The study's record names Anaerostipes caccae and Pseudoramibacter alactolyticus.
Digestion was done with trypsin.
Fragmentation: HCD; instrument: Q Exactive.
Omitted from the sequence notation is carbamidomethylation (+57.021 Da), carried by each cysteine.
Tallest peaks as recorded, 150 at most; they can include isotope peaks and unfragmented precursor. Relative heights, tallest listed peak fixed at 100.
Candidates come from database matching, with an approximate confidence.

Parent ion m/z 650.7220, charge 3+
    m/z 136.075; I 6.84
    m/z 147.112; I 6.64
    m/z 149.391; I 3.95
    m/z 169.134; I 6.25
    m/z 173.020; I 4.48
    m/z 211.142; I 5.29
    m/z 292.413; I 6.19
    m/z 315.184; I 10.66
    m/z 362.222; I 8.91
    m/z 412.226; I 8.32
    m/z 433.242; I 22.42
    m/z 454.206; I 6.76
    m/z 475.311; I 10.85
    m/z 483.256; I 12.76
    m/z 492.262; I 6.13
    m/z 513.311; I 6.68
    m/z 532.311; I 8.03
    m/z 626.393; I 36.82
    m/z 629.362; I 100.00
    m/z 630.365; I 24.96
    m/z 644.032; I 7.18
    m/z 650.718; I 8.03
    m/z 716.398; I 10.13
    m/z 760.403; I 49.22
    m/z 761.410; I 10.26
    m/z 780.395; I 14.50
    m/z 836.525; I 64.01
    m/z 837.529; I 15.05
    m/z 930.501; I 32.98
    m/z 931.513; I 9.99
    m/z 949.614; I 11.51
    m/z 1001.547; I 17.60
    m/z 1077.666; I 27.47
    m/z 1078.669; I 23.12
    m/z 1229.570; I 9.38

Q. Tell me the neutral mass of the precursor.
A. It comes to 1949.144 Da, via (m/z − 1.00728) × 3.

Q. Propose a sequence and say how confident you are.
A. KIGIDVPILAGIMPVTNAK
How sure: 0.99
Alternatives: nothing close

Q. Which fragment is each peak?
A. {"147.112": "y1 +K", "433.242": "y4 +TNA", "532.311": "y5 +V", "629.362": "y6 +P", "315.184": "y6++", "760.403": "y7 +M", "930.501": "y9 +GI", "1001.547": "y10 +A", "626.393": "b6", "362.222": "b7++ +P", "836.525": "b8 +I", "949.614": "b9 +L", "475.311": "b9++", "1077.666": "b11 +AG", "492.262": "y10-H2O++", "650.718": "prec+++", "211.142": "int PI", "483.256": "int PVTNA", "630.365": "y6 isotope", "761.410": "y7 isotope", "837.529": "b8 isotope", "931.513": "y9 isotope", "1078.669": "b11 isotope"}

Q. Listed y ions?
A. y1, y4, y5, y6, y7, y9 and y10.